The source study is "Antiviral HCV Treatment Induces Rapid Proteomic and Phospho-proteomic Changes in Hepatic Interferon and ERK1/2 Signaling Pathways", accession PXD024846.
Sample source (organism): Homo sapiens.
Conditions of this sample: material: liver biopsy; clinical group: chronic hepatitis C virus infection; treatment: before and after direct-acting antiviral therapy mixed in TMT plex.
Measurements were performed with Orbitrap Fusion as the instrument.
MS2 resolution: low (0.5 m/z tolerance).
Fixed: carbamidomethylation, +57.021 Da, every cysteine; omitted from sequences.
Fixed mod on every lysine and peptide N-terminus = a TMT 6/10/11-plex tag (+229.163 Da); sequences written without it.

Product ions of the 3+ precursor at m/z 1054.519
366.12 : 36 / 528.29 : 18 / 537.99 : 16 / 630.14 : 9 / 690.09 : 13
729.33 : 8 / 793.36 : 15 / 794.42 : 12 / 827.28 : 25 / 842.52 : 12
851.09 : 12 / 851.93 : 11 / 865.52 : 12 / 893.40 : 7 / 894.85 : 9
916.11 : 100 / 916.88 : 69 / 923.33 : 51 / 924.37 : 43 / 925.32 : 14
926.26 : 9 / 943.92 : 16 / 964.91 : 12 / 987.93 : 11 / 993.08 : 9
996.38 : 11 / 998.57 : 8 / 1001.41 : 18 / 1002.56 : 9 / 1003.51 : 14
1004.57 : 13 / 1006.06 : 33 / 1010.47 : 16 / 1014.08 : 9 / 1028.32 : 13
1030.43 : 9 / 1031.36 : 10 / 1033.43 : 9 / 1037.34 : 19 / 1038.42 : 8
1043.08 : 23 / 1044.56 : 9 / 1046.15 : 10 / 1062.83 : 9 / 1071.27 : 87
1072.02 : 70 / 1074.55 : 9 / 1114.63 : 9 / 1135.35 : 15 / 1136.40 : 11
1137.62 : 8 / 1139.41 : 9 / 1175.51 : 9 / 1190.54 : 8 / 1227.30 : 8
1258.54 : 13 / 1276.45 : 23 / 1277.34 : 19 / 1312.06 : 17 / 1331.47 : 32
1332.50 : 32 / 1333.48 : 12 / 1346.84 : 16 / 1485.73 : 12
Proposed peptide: HGGSPQPLATTPLSQEPVNPPSEAS(ph)PTR
Confidence: good
Other candidates: HGGSPQPLATTPLSQEPVNPPSEASPT(ph)R, speculative; HGGSPQPLATTPLSQEPVNPPS(ph)EASPTR, speculative
Localization is not certain.
Modifications: phosphorylation on S25 | Backbone bonds with an ion: 11 of 27 | Taxon: Homo sapiens | Measured neutral mass: 3160.535 Da
Fragment assignments (best match):
y7: 827.28
y8: 924.37
y10: 1135.35
y12: 1331.47
y16^2: 894.85
y17^2: 943.92
y19^2: 1044.56
b6: 793.36
b8: 1003.51
b9: 1074.55
b9^2: 537.99
b10: 1175.51
b16^2: 916.11
b18^2: 1014.08
b19^2: 1071.27
y7-H3PO4: 729.33
y9-H3PO4: 923.33
b11-H2O: 1258.54
b15-H2O^2: 842.52
y8 iso1: 925.32
y10 iso1: 1136.40